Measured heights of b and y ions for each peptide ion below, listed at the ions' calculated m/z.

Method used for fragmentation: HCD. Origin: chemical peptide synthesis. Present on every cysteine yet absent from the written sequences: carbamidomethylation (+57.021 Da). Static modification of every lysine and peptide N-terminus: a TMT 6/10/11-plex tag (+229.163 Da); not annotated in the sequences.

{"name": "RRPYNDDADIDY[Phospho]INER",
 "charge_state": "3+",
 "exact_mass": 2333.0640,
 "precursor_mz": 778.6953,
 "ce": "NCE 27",
 "peaks": [[175.119,20,"y1"],[271.690,8,"b2++"],[304.162,4,"y2"],[386.271,4,"b1"],[458.769,5,"b5++"],[516.283,96,"b6++"],[542.372,5,"b2"],[573.796,100,"b7++"],[609.315,8,"b8++"],[666.828,94,"b9++"],[723.370,5,"b10++"],[774.318,40,"y5"],[780.884,87,"b11++"],[889.345,5,"y6"],[896.857,4,"y14++"],[1002.429,35,"y7"],[1015.962,5,"b14++"],[1080.484,14,"b15++"],[1188.493,28,"y9"],[1303.520,20,"y10"]]}

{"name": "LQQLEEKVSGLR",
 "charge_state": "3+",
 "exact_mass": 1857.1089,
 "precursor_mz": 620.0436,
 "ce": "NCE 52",
 "peaks": [[175.119,100,"y1"],[288.203,6,"y2"],[343.254,77,"b1"],[345.224,12,"y3"],[432.257,16,"y4"],[444.795,3,"y6++"],[471.313,56,"b2"],[509.316,2,"y7++"],[531.325,8,"y5"],[599.371,32,"b3"],[664.403,2,"b7++"],[712.456,9,"b4"],[841.498,8,"b5"],[842.506,7,"b11++"],[888.583,1,"y6"],[970.541,5,"b6"],[1017.625,1,"y7"],[1146.668,1,"y8"],[1259.752,1,"y9"]]}

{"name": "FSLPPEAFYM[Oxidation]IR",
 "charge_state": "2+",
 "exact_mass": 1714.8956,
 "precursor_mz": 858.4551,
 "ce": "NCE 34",
 "peaks": [[175.119,16,"y1"],[288.203,4,"y2"],[377.239,32,"b1"],[464.271,68,"b2"],[521.755,1,"y8++"],[570.281,9,"y9++"],[577.355,100,"b3"],[674.407,5,"b4"],[745.370,2,"y5"],[816.407,5,"y6"],[900.503,9,"b6"],[971.540,10,"b7"],[1042.503,5,"y8"],[1118.608,6,"b8"],[1139.555,27,"y9"],[1252.639,3,"y10"],[1281.672,2,"b9"],[1339.672,3,"y11"]]}

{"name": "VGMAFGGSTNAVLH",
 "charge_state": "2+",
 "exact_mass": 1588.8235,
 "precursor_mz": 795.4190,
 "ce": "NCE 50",
 "peaks": [[156.077,100,"y1"],[269.161,7,"y2"],[329.239,18,"b1"],[386.260,33,"b2"],[517.301,43,"b3"],[588.338,61,"b4"],[735.406,13,"b5"],[792.428,11,"b6"],[849.449,11,"b7"],[936.481,5,"b8"],[1037.529,1,"b9"],[1151.572,1,"b10"]]}

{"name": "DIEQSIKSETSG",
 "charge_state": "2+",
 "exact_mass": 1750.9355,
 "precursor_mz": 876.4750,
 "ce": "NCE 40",
 "peaks": [[163.071,2,"y2"],[264.119,1,"y3"],[345.197,100,"b1"],[458.281,30,"b2"],[587.324,44,"b3"],[636.882,21,"b7++"],[680.398,8,"b8++"],[715.382,30,"b4"],[744.919,19,"b9++"],[795.443,6,"b10++"],[802.414,35,"b5"],[837.452,21,"y6"],[838.959,2,"b11++"],[915.498,13,"b6"],[950.536,7,"y7"],[1037.568,10,"y8"],[1165.626,5,"y9"],[1294.669,3,"y10"],[1407.753,2,"y11"]]}

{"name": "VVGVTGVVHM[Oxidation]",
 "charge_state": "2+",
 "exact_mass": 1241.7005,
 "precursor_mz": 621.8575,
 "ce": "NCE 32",
 "peaks": [[166.053,9,"y1"],[303.112,46,"y2"],[329.239,12,"b1"],[402.181,9,"y3"],[428.307,8,"b2"],[485.328,6,"b3"],[539.335,21,"b9++"],[558.270,1,"y5"],[584.397,17,"b4"],[659.318,2,"y6"],[685.445,10,"b5"],[742.466,49,"b6"],[841.534,83,"b7"],[914.476,3,"y9"],[940.603,100,"b8"],[1077.662,2,"b9"]]}